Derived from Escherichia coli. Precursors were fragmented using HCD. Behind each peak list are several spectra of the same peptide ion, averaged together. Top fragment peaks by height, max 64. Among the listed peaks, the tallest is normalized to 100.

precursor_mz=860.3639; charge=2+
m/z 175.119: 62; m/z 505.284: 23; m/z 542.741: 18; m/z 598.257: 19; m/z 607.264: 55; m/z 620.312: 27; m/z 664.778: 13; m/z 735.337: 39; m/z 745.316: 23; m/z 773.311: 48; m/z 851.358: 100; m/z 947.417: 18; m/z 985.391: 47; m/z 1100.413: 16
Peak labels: 175.119 -> y1; 505.284 -> y4; 542.741 -> y9++; 598.257 -> y10-H2O++; 607.264 -> y10++; 620.312 -> y5; 664.778 -> y11++; 735.337 -> y6; 745.316 -> a6; 773.311 -> b6; 851.358 -> prec-H2O++; 947.417 -> y8; 985.391 -> b8; 1100.413 -> b9
First choice: VYEDEHPN[+0.9840]DDSSRR
Match confidence: near certain
Lower-ranked matches: none
PTMs: deamidation on N8
Molecular formula: C69H102N22O30
Bonds covered: 8 of 13
From protein: LPS-assembly protein LptD (lptD, P31554)
Protein positions: 297-310
Order not shown by the fragments: V1-E3, P7-N8, S11-R13